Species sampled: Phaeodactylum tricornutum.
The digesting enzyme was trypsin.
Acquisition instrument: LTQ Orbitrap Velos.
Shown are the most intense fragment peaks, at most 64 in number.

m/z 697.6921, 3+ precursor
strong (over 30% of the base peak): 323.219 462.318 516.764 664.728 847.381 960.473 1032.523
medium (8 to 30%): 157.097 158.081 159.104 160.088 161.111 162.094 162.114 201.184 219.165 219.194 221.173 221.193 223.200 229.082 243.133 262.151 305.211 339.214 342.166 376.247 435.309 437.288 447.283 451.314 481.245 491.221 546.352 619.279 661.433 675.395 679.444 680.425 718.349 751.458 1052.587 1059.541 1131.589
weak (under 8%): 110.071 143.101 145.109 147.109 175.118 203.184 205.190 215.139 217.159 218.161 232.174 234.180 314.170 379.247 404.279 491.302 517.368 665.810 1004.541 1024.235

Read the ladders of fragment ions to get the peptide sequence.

The neutral mass of the precursor (m/z 697.6921, 3+) is 2090.054 Da.

y series (read from the C-terminus; start 19.018, water plus a proton):
y1 175.118: +156.100 = R
y2 262.151: +87.033 = S
y? 491.221: +229.070 = tentatively D + N, order unknown
y? 619.279: +128.058 = Q
y? 718.349: +99.070 = V
y? 847.381: +129.032 = E
y? 960.473: +113.092 = L/I
y? 1059.541: +99.068 = V
From the final y ion to the whole peptide (MH+): 1031.52 = a gap (residues unknown)

b ladder, read from the N-terminal end, beginning with a proton (1.007):
b1 376.247: +375.240 = A with the terminal +304.21
b2 447.283: +71.036 = A
b3 546.352: +99.069 = V
b4 675.395: +129.043 = E
b? 1032.523: +357.128 = a gap (residues unknown)
b? 1131.589: +99.066 = V

Sequence with mass gaps: (itraq8)-AAVE[357.128]VLEVQ[229.070]SR. L = Leu or Ile.

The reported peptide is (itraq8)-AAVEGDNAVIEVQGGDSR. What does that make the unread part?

357.128 = GDNA (calculated 357.128)
229.070 = GGD (calculated 229.070)
The whole peptide comes to 2090.055 Da, against 2090.054 measured.

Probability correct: 99%
Peak assignments:
175.118,y1 +R
262.151,y2 +S
491.221,y5 +GGD
619.279,y6 +Q
718.349,y7 +V
847.381,y8 +E
960.473,y9 +I
1059.541,y10 +V
376.247,b1 +(itraq8)-A
447.283,b2 +A
546.352,b3 +V
675.395,b4 +E
1032.523,b8
1131.589,b9 +V
305.211,intact tag